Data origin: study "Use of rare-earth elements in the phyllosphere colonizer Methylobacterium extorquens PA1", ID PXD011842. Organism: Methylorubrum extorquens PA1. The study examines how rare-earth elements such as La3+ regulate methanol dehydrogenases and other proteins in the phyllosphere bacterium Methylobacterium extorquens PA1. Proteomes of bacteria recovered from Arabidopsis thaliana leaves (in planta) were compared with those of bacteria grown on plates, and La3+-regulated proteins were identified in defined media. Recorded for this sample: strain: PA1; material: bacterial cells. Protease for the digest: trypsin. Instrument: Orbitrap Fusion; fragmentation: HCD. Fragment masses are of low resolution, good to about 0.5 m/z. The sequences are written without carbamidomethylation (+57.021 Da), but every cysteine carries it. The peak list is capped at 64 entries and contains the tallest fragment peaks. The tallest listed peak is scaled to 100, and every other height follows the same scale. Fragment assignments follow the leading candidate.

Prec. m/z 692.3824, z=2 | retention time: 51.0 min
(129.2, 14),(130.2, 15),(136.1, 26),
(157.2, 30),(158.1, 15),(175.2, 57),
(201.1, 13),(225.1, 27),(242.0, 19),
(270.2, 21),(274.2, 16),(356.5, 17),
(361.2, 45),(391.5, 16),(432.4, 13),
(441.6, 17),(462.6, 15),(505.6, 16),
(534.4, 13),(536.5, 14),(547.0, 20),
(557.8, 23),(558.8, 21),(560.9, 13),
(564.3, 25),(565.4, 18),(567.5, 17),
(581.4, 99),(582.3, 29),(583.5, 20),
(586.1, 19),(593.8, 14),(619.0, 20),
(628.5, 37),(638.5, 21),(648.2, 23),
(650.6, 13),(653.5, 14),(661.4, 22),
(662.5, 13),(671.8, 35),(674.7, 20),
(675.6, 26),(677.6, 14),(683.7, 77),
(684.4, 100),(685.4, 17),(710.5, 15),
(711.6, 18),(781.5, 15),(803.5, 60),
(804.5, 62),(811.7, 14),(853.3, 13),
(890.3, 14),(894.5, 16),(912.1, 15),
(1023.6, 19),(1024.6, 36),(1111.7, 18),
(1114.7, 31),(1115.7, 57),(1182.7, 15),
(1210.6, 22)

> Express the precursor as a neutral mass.
1382.750 Da; that is (m/z − 1.00728) times 2.

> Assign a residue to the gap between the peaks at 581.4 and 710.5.
That is a gap of 129.1, so it matches glutamate (E) (residue mass 129.0).

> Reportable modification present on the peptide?
No, nothing to report.

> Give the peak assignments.
ion	m/z
y1 +R	175.2
y2 +V	274.2
y3 +S	361.2
y7	803.5
y10 +PVD	1114.7
b2 +RL	270.2
b5 +PVD	581.4
b6 +E	710.5
b7 +A	781.5
b8 +L	894.5
b9 +E	1023.6
y1-H2O	157.2
b5-NH3	564.3
a1	129.2
p-H2O++	683.7
b5 isotope	582.3

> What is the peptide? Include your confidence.
RLPVDEALESVR - 99%